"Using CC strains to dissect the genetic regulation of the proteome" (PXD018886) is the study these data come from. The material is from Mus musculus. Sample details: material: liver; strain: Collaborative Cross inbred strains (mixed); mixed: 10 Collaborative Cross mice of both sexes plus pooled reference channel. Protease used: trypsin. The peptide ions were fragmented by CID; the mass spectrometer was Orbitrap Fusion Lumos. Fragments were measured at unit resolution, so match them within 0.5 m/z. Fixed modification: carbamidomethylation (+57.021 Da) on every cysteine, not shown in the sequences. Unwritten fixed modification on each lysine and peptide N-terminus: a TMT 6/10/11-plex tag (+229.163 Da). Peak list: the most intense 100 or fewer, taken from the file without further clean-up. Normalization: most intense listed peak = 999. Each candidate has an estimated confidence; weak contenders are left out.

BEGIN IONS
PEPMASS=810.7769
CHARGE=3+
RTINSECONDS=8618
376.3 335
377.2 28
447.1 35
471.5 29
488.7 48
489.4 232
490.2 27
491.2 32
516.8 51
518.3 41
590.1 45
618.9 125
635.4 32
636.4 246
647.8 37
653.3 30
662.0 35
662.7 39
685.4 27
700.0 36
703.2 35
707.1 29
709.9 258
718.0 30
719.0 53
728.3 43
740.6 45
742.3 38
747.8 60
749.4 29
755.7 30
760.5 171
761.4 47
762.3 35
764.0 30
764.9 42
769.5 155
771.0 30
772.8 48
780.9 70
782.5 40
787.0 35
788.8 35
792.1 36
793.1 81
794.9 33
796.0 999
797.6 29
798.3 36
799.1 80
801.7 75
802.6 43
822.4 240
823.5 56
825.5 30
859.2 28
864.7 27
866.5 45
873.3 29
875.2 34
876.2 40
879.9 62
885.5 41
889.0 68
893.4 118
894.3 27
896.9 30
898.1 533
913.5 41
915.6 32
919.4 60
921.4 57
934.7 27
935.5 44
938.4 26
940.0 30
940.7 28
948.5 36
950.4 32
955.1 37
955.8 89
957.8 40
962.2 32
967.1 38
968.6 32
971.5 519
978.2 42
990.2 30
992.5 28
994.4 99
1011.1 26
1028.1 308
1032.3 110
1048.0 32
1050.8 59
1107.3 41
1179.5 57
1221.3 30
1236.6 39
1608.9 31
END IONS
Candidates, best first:
1. EANDM(ox)LIFGSLTAWFLK (confidence 99%)
Modifications: oxidation on M5
Chemical formula: C108[13C]8H178N22[15N]2O30S
Error: +0.7 ppm
Intensity explained: 61%
Bond coverage: 10 of 16
Source protein: Glycogen [starch] synthase, liver (Gys2, Q8VCB3)
Protein positions: 148-164
Precursor neutral mass: 2429.309 Da
Peak labels: b(13)-H2O²⁺ at 796.0; b(14)²⁺ at 898.1; b(15)²⁺ at 971.5; y(1) at 376.3; b(16)²⁺ at 1028.1; b(11)-H2O²⁺ at 709.9; y(3) at 636.4; y(4) at 822.4; y(2) at 489.4; b(12)-H2O²⁺ at 760.5; b(12)²⁺ at 769.5; b(9)²⁺ at 618.9; y(5) at 893.4; b(7) at 1032.3; y(6) at 994.4; b(6) at 919.4; b(8) at 1179.5; y(4) isotope at 823.5; b(9) at 1236.6; y(10)²⁺ at 700.0; y(1) isotope at 377.2; y(5) isotope at 894.3